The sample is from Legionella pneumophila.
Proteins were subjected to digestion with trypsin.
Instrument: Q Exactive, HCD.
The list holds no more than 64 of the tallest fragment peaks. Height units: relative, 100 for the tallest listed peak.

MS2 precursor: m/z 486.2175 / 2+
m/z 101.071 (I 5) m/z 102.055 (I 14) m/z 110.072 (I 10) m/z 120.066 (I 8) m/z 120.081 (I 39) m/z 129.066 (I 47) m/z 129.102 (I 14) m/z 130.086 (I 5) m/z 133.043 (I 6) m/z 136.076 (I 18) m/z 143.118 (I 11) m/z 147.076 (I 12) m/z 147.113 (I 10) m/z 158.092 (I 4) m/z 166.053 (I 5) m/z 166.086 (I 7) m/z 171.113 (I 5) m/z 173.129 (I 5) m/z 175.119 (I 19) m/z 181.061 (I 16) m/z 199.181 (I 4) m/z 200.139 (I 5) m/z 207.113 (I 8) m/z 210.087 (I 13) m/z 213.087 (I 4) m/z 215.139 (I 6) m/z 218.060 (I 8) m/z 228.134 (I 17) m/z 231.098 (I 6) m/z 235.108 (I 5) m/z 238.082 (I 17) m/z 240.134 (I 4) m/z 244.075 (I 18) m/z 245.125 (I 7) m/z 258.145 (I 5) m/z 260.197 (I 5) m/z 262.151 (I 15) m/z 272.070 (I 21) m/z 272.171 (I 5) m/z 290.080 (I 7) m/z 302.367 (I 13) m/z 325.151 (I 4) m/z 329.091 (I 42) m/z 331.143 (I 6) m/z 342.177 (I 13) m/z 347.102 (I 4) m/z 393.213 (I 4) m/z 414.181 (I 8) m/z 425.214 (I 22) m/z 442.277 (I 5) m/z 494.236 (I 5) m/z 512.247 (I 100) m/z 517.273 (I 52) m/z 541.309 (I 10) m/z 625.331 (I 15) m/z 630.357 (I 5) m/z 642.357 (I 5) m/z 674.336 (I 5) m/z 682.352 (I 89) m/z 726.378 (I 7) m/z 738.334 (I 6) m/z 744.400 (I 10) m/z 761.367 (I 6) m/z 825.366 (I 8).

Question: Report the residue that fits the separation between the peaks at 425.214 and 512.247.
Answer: The gap equals 87.033 and corresponds to serine (S), which has a residue mass of 87.032.

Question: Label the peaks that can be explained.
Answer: y1 175.119, y2 262.151, y3 425.214, y4 512.247, y5 625.331, y6 682.352, b2 290.080, b3 347.102, y1-17 158.092, y2-17 245.125, y4-18 494.236, b2-18 272.070, b3-18 329.091, a1 102.055, int(GL-28) 143.118, int(GL) 171.113, int(C(cam)G) 218.060, int(GLS-18) 240.134, int(GLS) 258.145, int(C(cam)GL) 331.143, imm(C(cam)) 133.043, imm(Y) 136.076

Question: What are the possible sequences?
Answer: EC(cam)GLSYSR (firm, 99%)